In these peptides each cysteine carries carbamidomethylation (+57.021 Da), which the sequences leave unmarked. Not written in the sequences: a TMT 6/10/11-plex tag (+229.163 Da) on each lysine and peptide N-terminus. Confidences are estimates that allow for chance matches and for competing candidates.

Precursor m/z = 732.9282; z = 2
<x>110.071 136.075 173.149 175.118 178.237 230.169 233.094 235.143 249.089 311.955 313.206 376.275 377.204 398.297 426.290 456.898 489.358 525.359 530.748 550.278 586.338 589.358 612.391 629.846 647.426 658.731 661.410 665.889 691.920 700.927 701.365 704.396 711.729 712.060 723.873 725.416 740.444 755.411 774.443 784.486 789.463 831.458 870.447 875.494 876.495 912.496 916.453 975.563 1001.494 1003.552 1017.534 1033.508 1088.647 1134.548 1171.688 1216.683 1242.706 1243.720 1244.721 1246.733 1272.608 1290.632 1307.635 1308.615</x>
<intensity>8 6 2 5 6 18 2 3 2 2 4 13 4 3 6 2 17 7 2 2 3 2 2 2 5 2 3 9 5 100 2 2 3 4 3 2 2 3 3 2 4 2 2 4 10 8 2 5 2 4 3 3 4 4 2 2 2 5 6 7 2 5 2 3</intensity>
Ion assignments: 230.169: cleaved tag; 376.275: y1; 377.204: b1; 426.290: b2-64; 489.358: y2; 525.359: b3-64; 589.358: b3; 612.391: b4-64; 661.410: y4; 700.927: p-64(2+); 740.444: b6-64; 789.463: y6; 876.495: y7; 912.496: b8-64; 975.563: y8; 1088.647: y9
Match: M(+15.99)LVSGAGDIK (confident, 99%)
Modifications: oxidation on M1
Chemical formula: C58[13C]8H115N13[15N]2O19S
Theoretical neutral mass: 1463.8423 Da
Mass error: -0.3 ppm
Share of listed intensity explained: 56%
Bonds covered: 7 of 9
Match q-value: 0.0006
Order not fixed by the main ion series: G5-A6, G7-D8

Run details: Taxonomy: Felis catus. Proteolytic enzyme: trypsin. For these measurements the instrument was Orbitrap Fusion Lumos.